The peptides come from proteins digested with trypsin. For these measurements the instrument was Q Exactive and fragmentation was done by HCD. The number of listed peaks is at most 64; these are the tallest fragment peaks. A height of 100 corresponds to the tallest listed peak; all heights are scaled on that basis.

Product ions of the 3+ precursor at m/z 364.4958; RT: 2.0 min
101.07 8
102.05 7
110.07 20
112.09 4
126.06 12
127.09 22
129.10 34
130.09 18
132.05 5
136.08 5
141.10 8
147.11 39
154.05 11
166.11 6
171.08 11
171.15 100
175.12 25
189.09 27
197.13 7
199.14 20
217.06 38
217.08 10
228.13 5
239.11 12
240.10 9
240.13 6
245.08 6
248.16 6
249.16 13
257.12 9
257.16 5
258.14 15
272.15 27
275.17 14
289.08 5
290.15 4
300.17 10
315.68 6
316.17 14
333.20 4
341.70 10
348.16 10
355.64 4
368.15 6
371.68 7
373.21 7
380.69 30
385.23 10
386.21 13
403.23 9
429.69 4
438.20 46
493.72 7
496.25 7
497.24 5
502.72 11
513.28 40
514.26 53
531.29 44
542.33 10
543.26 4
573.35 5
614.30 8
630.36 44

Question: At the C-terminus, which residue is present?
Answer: Arginine, i.e. R.

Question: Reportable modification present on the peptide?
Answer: The answer is no.

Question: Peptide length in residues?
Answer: Its length is 9 residues.

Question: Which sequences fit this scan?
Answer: SEDEANRDR, probability 99%

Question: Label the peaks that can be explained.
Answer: immonium E (102.05), immonium R-NH3 (112.09), y1 (175.12), a2 (189.09), b2 (217.08), y2 (290.15), y5(2+) (316.17), y6-H2O(2+) (371.68), y6(2+) (380.69), y7-NH3(2+) (429.69), y7(2+) (438.20), y8-H2O(2+) (493.72), y8(2+) (502.72), y5-NH3 (614.30)

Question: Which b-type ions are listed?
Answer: b2.

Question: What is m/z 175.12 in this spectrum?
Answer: m/z 175.12 is assigned as y1, that is, the last residue (R), charge 1+.